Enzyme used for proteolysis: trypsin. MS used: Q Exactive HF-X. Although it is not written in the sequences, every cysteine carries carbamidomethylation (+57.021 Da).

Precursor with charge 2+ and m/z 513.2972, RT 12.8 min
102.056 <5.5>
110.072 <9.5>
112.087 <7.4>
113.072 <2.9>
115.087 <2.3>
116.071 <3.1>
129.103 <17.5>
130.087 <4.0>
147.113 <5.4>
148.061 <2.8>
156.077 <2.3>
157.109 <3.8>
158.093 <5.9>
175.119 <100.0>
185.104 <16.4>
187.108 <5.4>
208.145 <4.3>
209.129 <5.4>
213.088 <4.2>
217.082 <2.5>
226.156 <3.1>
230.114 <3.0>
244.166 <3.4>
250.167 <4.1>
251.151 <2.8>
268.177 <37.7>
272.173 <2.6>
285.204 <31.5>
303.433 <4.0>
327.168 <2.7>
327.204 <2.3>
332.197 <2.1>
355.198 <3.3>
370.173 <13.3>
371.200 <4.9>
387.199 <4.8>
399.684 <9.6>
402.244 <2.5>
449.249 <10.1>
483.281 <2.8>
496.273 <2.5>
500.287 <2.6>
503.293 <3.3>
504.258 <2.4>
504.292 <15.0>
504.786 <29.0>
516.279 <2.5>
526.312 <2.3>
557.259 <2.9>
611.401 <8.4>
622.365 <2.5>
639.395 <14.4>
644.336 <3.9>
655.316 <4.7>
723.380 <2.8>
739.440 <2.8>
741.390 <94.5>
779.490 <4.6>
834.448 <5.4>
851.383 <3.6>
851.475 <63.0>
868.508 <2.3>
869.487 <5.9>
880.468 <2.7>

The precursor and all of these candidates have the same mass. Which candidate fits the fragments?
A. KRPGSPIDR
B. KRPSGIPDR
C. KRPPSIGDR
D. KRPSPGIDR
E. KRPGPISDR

Option B, KRPSGIPDR. In terms of matched b and y ions, the counts are 9 for A, 11 for B, 7 for C, 7 for D and 7 for E.

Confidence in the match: 0.99
Peak annotations:
y1	175.119
y3	387.199
y4	500.287
y6	644.336
y7	741.390
y7²⁺	371.200
y8²⁺	449.249
b2	285.204
b5	526.312
b6	639.395
b8	851.475
y1-H2O	157.109
y1-NH3	158.093
y3-NH3	370.173
y7-H2O	723.380
y8-NH3	880.468
b2-NH3	268.177
b6-NH3	622.365
b8-NH3	834.448
a6	611.401
parent-H2O²⁺	504.292
parent-NH3²⁺	504.786
internal-PD	213.088
internal-PSGI	355.198
immonium R-NH3	112.087